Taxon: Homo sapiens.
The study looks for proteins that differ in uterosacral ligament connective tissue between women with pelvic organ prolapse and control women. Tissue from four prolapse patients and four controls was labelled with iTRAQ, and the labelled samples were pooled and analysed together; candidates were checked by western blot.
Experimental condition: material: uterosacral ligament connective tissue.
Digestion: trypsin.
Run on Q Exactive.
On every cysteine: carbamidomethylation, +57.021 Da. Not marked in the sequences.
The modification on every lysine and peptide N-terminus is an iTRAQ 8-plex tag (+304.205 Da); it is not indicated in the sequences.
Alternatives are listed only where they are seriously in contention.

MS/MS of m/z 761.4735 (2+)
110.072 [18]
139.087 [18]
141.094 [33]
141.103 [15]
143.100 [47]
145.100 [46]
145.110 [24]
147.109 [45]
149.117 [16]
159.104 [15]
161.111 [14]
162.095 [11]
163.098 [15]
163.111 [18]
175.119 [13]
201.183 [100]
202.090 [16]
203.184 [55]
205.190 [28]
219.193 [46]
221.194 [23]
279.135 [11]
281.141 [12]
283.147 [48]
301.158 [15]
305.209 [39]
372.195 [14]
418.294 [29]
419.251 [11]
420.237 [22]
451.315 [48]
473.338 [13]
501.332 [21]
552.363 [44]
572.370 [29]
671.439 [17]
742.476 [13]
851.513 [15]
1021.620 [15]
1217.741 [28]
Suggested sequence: PVAVALDTK
ID confidence: 0.99
Lower-ranked matches: none found
Theoretical neutral mass: 1520.9388 Da
Precursor mass error: -4.1 ppm
Matched intensity: 20%
Cleavages seen: 6 of 8
Species: Homo sapiens
Neutral mass: 1520.932 Da
Residues whose order the peaks leave open: P1-V2, L6-D7
Fragment ions: y1 451.315; y2 552.363; y5 851.513; y7 1021.620; b2 501.332; b3 572.370; b4 671.439; b5 742.476; a2 473.338